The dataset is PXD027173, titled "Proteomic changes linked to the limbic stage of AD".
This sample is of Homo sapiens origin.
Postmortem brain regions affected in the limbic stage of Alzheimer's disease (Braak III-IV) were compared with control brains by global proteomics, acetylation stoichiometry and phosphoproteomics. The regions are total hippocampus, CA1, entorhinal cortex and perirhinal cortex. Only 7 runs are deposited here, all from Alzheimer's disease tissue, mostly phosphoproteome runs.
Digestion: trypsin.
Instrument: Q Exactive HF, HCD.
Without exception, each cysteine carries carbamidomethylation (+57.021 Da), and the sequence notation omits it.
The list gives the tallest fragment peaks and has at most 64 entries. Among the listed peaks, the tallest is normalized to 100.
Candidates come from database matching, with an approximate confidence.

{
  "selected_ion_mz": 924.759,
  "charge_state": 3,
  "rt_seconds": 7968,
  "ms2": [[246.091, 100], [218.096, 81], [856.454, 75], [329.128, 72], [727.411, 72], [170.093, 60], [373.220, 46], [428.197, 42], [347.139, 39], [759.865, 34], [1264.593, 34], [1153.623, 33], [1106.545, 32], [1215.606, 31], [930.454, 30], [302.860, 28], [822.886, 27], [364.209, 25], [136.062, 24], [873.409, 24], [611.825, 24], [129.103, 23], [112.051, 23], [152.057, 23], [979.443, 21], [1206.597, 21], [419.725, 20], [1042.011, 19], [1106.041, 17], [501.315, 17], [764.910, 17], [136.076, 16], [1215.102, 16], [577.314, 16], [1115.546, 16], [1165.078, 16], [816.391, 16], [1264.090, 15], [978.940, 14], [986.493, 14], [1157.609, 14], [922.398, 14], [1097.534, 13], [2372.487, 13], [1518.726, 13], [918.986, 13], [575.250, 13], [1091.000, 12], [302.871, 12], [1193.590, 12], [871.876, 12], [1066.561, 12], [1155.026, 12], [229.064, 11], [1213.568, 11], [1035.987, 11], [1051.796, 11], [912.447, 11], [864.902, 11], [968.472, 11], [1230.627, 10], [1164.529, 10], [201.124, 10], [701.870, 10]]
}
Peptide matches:
1. NMTVEQLLTGS[Phospho]PTS[Phospho]PTVEPEKPTR (98%)
PTMs: phosphorylation on S11 and phosphorylation on S14 | Elemental formula: C111H188N30O46P2S | Calculated monoisotopic mass: 2771.2490 Da | Intensity explained: 66% | Bonds covered: 12 of 23 | Taxon: Homo sapiens | Observed mass: 2771.255 Da | Order taken from the database: N1-M2, V4-E5, Q6-L7, G10-S11, P12-S14, P15-V17, P19-E20, P22-R24
Labelled peaks: 373.220 = y3, 501.315 = y4, 727.411 = y6, 364.209 = y6²⁺, 856.454 = y7, 1153.623 = y10, 577.314 = y10²⁺, 1518.726 = y13, 759.865 = y13²⁺, 871.876 = y15²⁺, 922.398 = y16²⁺, 978.940 = y17²⁺, 1213.568 = y21²⁺, 1264.090 = y22²⁺, 246.091 = b2, 347.139 = b3, 575.250 = b5, 816.391 = b7, 419.725 = y7-H2O²⁺, 611.825 = y11-H3PO4²⁺, 822.886 = y15-H3PO4²⁺, 873.409 = y16-H3PO4²⁺, 986.493 = y18-H3PO4²⁺, 1091.000 = y19-NH3²⁺, 1155.026 = y20-H2O²⁺, 1215.102 = y22-H3PO4²⁺, 229.064 = b2-NH3, 329.128 = b3-H2O, 428.197 = b4-H2O, 912.447 = b8-NH3, 218.096 = a2, 201.124 = internal TV, 979.443 = y17²⁺+i, 1215.606 = y22-H3PO4²⁺+i, 1264.593 = y22²⁺+i